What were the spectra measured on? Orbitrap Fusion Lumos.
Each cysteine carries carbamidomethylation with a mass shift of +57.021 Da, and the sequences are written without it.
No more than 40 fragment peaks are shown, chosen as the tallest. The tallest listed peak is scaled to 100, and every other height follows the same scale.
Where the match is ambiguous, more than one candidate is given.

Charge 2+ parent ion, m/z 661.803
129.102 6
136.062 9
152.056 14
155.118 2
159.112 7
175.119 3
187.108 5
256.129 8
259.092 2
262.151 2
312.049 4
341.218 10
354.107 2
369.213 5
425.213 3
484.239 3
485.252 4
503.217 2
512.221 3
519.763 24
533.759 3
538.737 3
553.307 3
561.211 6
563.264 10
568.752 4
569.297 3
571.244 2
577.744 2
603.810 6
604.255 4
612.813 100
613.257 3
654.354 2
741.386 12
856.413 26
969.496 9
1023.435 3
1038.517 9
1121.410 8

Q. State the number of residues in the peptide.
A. Peptide length = 11 residues.

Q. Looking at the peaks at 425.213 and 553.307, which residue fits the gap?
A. The separation is 128.094, consistent with lysine (K) at residue mass 128.095.

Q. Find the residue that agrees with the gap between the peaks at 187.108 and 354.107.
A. The peaks are 166.999 apart, matching serine (S) with phosphorylation with residue mass 166.998.

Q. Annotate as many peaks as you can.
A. y1+ +R (175.119) | y2+ +S (262.151) | y3+ +Y (425.213) | y4+ +K (553.307) | y5+ +T (654.354) | y6+ +S (741.386) | y7+ +D (856.413) | y8+ +I (969.496) | y8++ (485.252) | y9++ +S[Phospho] (568.752) | b2+ +SV (187.108) | b3+ +S[Phospho] (354.107) | y9-H3PO4+ (1038.517) | y9-H3PO4++ (519.763) | y10-H3PO4++ (569.297) | b3-H3PO4+ (256.129) | b4-H3PO4+ (369.213) | b5-H3PO4+ (484.239) | a2+ (159.112) | precursor-H3PO4++ (612.813)

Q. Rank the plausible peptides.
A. SVS[Phospho]IDSTKYSR
Probability correct: 99%